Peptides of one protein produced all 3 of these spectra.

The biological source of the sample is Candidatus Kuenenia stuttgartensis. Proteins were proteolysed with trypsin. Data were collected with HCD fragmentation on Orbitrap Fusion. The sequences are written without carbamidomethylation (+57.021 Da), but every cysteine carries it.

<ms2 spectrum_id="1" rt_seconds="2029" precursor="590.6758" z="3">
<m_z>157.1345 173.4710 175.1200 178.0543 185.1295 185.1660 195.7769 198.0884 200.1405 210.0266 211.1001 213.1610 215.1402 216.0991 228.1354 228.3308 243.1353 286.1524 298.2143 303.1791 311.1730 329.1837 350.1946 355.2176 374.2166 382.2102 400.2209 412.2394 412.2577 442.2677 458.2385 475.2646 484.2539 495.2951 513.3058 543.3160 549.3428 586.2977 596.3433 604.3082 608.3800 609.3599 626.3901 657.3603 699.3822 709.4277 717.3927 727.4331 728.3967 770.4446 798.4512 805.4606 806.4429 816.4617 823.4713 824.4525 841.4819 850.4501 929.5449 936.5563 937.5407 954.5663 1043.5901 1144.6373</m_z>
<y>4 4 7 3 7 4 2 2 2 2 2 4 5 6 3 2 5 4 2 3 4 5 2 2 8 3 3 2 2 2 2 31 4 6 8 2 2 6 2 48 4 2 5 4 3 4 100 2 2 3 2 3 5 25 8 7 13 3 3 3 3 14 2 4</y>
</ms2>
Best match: LAINTITNLVIETAQR
Match probability: 0.99
Also possible: none close
Labelled peaks: 175.12 -> y1, 303.18 -> y2, 374.22 -> y3, 475.26 -> y4, 604.31 -> y5, 717.39 -> y6, 816.46 -> y7, 929.54 -> y8, 1043.59 -> y9, 1144.64 -> y10, 185.13 -> b2, 298.21 -> b3, 412.26 -> b4, 513.31 -> b5, 626.39 -> b6, 727.43 -> b7, 841.48 -> b8, 954.57 -> b9, 286.15 -> y2-NH3, 458.24 -> y4-NH3, 586.30 -> y5-H2O, 699.38 -> y6-H2O, 350.19 -> y6-H2O++, 798.45 -> y7-H2O, 400.22 -> y7-NH3++, 728.40 -> y13-NH3++, 495.30 -> b5-H2O, 608.38 -> b6-H2O, 609.36 -> b6-NH3, 709.43 -> b7-H2O, 823.47 -> b8-H2O, 824.45 -> b8-NH3, 936.56 -> b9-H2O, 937.54 -> b9-NH3, 157.13 -> a2, 185.17 -> int LV-CO, 198.09 -> int NT-H2O, 200.14 -> int IN-CO, 213.16 -> int LV, 215.14 -> int TI, 216.10 -> int NT, 228.14 -> int IN, 243.14 -> int IE, 311.17 -> int INT-H2O, 329.18 -> int INT, 442.27 -> int INTI

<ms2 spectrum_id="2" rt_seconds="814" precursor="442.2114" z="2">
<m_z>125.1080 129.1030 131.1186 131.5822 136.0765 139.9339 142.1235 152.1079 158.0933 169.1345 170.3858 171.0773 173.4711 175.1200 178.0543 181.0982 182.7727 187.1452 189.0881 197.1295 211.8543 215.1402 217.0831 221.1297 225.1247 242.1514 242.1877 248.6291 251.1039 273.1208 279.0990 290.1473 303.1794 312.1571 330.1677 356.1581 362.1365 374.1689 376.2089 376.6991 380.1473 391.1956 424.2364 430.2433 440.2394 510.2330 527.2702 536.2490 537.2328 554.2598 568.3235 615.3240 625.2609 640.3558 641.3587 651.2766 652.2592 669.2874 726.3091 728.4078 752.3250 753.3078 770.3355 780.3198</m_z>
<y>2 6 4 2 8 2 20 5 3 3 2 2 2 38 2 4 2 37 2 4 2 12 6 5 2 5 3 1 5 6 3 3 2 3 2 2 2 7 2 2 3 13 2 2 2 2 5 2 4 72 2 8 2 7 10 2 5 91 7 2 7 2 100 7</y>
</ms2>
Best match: ITDYTDR
Match probability: 0.99
Also possible: none close
Labelled peaks: 175.12 -> y1, 290.15 -> y2, 391.20 -> y3, 554.26 -> y4, 669.29 -> y5, 770.34 -> y6, 215.14 -> b2, 330.17 -> b3, 158.09 -> y1-NH3, 273.12 -> y2-NH3, 374.17 -> y3-NH3, 536.25 -> y4-H2O, 537.23 -> y4-NH3, 651.28 -> y5-H2O, 652.26 -> y5-NH3, 752.33 -> y6-H2O, 753.31 -> y6-NH3, 197.13 -> b2-H2O, 312.16 -> b3-H2O, 187.15 -> a2, 189.09 -> int TD-CO, 217.08 -> int TD, 251.10 -> int DY-CO, 279.10 -> int DY, 362.14 -> int TDY-H2O, 380.15 -> int TDY, 136.08 -> Imm-Y

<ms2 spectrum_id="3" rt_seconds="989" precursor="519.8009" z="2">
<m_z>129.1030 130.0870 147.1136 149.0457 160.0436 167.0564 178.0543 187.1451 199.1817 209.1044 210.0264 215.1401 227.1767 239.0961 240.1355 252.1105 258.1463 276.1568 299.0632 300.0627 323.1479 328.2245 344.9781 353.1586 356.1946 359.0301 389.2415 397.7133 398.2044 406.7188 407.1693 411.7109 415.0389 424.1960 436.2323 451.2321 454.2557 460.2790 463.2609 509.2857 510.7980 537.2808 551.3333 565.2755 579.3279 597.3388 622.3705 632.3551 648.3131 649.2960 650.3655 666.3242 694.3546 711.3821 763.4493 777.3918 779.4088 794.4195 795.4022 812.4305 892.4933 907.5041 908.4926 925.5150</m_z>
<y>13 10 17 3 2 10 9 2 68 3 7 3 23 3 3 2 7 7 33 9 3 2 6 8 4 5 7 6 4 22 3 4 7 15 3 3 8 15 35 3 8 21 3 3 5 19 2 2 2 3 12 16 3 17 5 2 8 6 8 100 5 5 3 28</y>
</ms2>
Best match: ILTNHALEK
Match probability: 0.99
Also possible: none close
Labelled peaks: 147.11 -> y1, 276.16 -> y2, 389.24 -> y3, 460.28 -> y4, 597.34 -> y5, 711.38 -> y6, 356.19 -> y6++, 812.43 -> y7, 406.72 -> y7++, 925.52 -> y8, 463.26 -> y8++, 227.18 -> b2, 328.22 -> b3, 579.33 -> b5, 650.37 -> b6, 763.45 -> b7, 892.49 -> b8, 129.10 -> y1-H2O, 130.09 -> y1-NH3, 258.15 -> y2-H2O, 694.35 -> y6-NH3, 794.42 -> y7-H2O, 795.40 -> y7-NH3, 397.71 -> y7-H2O++, 398.20 -> y7-NH3++, 907.50 -> y8-H2O, 908.49 -> y8-NH3, 454.26 -> y8-H2O++, 632.36 -> b6-H2O, 199.18 -> a2, 551.33 -> a5, 622.37 -> a6, 510.80 -> precursor-H2O++, 187.15 -> int LT-CO, 209.10 -> int HA, 215.14 -> int LT, 252.11 -> int NH, 323.15 -> int NHA, 353.16 -> int TNH, 424.20 -> int TNHA, 436.23 -> int NHAL, 451.23 -> int HALE

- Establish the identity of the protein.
  Beta-ketoacyl-[acyl-carrier-protein] synthase III (fabH, Q1PYH3, Kuenenia stuttgartiensis).

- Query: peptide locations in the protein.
  ILTNHALEK (27-35), ITDYTDR (156-162), LAINTITNLVIETAQR (234-249).

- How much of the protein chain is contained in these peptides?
  32 of 336 residues covered (10%).